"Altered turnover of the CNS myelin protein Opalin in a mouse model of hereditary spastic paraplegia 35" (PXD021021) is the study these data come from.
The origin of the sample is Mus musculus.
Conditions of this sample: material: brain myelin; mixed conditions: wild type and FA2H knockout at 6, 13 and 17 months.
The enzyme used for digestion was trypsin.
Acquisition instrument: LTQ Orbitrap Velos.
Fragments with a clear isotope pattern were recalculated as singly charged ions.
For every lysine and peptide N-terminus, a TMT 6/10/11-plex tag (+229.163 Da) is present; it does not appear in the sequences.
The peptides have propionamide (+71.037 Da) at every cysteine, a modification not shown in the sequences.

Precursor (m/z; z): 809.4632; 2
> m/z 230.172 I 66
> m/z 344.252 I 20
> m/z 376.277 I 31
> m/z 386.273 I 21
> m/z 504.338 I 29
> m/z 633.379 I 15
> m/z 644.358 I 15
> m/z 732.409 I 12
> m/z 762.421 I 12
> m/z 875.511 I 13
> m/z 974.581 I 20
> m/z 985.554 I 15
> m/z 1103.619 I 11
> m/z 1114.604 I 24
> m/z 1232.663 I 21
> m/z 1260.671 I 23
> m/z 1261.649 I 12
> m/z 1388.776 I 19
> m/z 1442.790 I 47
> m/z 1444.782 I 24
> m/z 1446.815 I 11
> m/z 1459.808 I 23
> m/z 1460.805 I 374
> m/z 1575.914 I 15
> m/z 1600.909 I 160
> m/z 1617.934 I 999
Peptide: REEVLEEGAK
Confidence: 90%
Calculated monoisotopic mass: 1616.9139 Da | Precursor mass error: -1.3 ppm | Matched intensity: 64% | Protein match: Microtubule-associated protein 1A (Map1a, Q9QYR6) | Precursor neutral mass: 1616.912 Da | Order taken from the database: G8-A9
Fragment matches:
> m/z 230.172 I 66 "tag ion"
> m/z 344.252 I 20 "?"
> m/z 376.277 I 31 "y1"
> m/z 386.273 I 21 "b1"
> m/z 504.338 I 29 "y3"
> m/z 633.379 I 15 "y4"
> m/z 644.358 I 15 "b3"
> m/z 732.409 I 12 "?"
> m/z 762.421 I 12 "y5"
> m/z 875.511 I 13 "y6"
> m/z 974.581 I 20 "y7"
> m/z 985.554 I 15 "b6"
> m/z 1103.619 I 11 "y8"
> m/z 1114.604 I 24 "b7"
> m/z 1232.663 I 21 "y9"
> m/z 1260.671 I 23 "?"
> m/z 1261.649 I 12 "?"
> m/z 1388.776 I 19 "?"
> m/z 1442.790 I 47 "?"
> m/z 1444.782 I 24 "?"
> m/z 1446.815 I 11 "?"
> m/z 1459.808 I 23 "?"
> m/z 1460.805 I 374 "?"
> m/z 1575.914 I 15 "?"
> m/z 1600.909 I 160 "?"
> m/z 1617.934 I 999 "parent"